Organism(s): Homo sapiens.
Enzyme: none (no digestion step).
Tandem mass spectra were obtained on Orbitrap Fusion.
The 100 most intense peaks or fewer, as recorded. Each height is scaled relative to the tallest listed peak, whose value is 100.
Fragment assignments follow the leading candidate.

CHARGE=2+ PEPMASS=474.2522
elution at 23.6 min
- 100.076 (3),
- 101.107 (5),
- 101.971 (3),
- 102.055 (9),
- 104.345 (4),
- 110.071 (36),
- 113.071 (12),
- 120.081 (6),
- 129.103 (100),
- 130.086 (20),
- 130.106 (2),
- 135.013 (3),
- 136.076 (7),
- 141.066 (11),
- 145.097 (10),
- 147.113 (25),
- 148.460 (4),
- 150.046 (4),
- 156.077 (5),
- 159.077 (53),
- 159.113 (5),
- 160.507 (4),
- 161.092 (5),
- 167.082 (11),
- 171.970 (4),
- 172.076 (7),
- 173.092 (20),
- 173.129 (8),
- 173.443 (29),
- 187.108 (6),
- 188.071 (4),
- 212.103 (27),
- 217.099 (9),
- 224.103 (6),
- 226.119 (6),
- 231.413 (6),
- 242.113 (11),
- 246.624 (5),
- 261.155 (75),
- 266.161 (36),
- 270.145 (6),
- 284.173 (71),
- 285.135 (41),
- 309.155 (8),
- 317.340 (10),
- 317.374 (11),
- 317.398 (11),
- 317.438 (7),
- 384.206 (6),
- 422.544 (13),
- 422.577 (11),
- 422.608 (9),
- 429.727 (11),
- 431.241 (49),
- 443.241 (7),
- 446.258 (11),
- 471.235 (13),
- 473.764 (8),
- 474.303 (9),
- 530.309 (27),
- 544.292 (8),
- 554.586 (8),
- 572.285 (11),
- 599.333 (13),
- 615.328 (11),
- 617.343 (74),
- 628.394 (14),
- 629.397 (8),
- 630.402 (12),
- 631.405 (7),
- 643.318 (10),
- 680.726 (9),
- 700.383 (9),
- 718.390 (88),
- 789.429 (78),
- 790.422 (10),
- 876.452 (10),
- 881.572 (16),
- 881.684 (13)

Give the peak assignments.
{"129.10": "y1-H2O", "718.39": "y6", "789.43": "y7", "617.34": "y5", "284.17": "y2", "159.08": "b2", "431.24": "y3", "285.14": "internal-FH", "110.07": "imm(H)", "266.16": "y2-H2O", "212.10": "b3-H2O", "530.31": "y4", "147.11": "y1", "173.09": "internal-AT", "130.09": "y1-NH3", "599.33": "y5-H2O", "471.24": "internal-SVFH", "429.73": "y8-H2O^2", "141.07": "b2-H2O", "145.10": "internal-AT-CO", "876.45": "y8", "700.38": "y6-H2O", "384.21": "internal-VFH", "120.08": "imm(F)", "187.11": "internal-SV", "159.11": "internal-SV-CO", "101.11": "imm(K)", "130.11": "y1-H2O iso1"}

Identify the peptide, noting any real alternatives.
ASATSVFHK
Est. probability: 0.99

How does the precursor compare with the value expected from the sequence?
Theoretical m/z = 474.2509, thus error = +2.8 ppm.

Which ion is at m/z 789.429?
What appears at m/z 789.429 is y7, namely the last 7 residues (ATSVFHK), charge 1+.

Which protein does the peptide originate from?
Peroxisomal ATPase PEX1 (PEX1, O43933), residues 300 to 308.

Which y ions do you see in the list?
y1, y2, y3, y4, y5, y6, y7 and y8.